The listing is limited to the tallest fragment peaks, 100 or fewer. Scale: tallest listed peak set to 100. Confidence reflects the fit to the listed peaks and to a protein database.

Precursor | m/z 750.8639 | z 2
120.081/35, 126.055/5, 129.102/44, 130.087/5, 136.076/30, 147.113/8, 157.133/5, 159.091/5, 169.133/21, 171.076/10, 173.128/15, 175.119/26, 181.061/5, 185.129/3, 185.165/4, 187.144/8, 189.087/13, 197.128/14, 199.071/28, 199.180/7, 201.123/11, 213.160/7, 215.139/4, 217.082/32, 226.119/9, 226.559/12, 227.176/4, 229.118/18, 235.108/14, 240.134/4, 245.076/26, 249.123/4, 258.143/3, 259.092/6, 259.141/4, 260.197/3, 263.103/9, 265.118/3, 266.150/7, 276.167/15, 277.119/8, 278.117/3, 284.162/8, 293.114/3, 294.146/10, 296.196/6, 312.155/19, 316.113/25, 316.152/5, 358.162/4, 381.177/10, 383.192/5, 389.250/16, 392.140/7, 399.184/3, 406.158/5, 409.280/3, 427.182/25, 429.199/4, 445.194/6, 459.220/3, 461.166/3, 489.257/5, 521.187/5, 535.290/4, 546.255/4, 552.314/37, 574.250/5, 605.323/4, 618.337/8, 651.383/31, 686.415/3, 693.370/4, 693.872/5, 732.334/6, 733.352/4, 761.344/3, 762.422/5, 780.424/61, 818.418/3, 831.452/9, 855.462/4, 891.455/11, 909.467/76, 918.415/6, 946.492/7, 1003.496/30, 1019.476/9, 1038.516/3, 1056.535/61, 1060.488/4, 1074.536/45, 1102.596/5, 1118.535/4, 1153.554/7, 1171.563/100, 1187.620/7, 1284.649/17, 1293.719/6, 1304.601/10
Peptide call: ESIDFEEVYLTR
Estimated probability: 0.99
Close rivals: none
Formula: C67H101N15O24
Calculated mass: 1499.7144 Da
Error: -0.8 ppm
Cleavages seen: 10 of 11
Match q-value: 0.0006
Protein match: ABC-type dipeptide/oligopeptide/nickel transport system, permease component (Ferpe_1839, H9UEE7)
Species: Fervidobacterium pennivorans
Neutral mass: 1499.713 Da
Peaks accounted for: y9 1171.563, y7 909.467, y8 1056.535, y6 780.424, y4 552.314, immonium F 120.081, b2 217.082, y5 651.383, immonium Y 136.076, b2-H2O 199.071, y1 175.119, b4-H2O 427.182, b3-H2O 312.155, internal ID 229.118, y10 1284.649, y3 389.250, internal SI-CO 173.128, y2 276.167, internal LT-H2O 197.128, internal DF-CO 235.108, a2 189.087, internal SI 201.123, y7-H2O 891.455, internal DF 263.103, internal FE 277.119, internal LT-CO 187.144, y9-H2O 1153.554, internal EE 259.092, b4 445.194, b5-H2O 574.250, internal DFEE 521.187, internal SID 316.152, internal FEE 406.158, y2-NH3 259.141, internal LT 215.139, internal EEV 358.162, y4-NH3 535.290, internal FE-CO 249.123, y8-H2O 1038.516

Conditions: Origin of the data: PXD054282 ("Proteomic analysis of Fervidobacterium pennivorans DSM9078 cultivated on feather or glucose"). Sample: Fervidobacterium pennivorans DSM 9078. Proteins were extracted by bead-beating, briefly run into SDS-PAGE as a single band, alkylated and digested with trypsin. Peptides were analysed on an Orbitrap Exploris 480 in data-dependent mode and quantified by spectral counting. Sample conditions: strain: DSM 9078; genome: CP003260. Protease used: trypsin. For these measurements the instrument was Orbitrap Exploris 480.